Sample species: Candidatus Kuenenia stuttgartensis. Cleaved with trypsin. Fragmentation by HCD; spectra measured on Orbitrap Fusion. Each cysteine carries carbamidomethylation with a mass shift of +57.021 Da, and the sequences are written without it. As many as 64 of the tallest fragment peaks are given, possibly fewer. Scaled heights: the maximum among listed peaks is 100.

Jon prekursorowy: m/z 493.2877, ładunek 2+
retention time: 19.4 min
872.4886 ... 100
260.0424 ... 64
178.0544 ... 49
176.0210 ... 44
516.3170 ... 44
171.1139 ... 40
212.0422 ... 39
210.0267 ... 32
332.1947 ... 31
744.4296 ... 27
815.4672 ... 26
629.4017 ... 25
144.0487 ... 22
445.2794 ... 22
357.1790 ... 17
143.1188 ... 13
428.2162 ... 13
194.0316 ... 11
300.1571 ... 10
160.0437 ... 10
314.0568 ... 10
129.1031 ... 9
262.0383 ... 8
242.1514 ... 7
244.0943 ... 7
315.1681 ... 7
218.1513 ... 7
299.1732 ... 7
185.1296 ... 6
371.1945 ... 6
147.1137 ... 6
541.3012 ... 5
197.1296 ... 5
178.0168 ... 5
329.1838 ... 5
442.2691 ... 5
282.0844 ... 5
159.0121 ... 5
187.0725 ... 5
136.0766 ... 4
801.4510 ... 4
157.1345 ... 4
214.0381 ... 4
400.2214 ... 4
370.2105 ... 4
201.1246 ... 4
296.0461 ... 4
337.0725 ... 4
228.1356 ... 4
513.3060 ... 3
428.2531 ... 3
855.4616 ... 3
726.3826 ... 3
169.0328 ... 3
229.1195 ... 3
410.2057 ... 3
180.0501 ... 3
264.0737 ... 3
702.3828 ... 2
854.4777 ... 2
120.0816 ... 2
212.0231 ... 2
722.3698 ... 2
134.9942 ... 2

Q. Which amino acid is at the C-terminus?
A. It is lysine (K).

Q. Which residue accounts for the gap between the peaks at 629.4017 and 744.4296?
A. The two peaks differ by 115.0279; this matches aspartate (D), residue mass 115.0269.

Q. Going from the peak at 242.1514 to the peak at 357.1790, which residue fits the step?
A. The two peaks differ by 115.0276; this matches aspartate (D), residue mass 115.0269.

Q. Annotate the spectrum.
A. 147.1137 is y1 +K, 218.1513 is y2 +A, 332.1947 is y3 +N, 445.2794 is y4 +I, 516.3170 is y5 +A, 629.4017 is y6 +I, 744.4296 is y7 +D, 815.4672 is y8 +A, 872.4886 is y9 +G, 171.1139 is b2 +IG, 242.1514 is b3 +A, 357.1790 is b4 +D, 541.3012 is b6 +IA, 129.1031 is y1-H2O, 201.1246 is y2-NH3, 315.1681 is y3-NH3, 428.2531 is y4-NH3, 854.4777 is y9-H2O, 855.4616 is y9-NH3, 143.1188 is a2, 329.1838 is a4, 513.3060 is a6, 157.1345 is int. IA-CO, 185.1296 is int. IA, 187.0725 is int. AD, 228.1356 is int. IN, 229.1195 is int. DI, 244.0943 is int. GAD, 299.1732 is int. AIN, 300.1571 is int. ADI, 370.2105 is int. AINA, 371.1945 is int. ADIA

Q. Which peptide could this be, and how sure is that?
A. IGADIAINAK
Confidence: 99%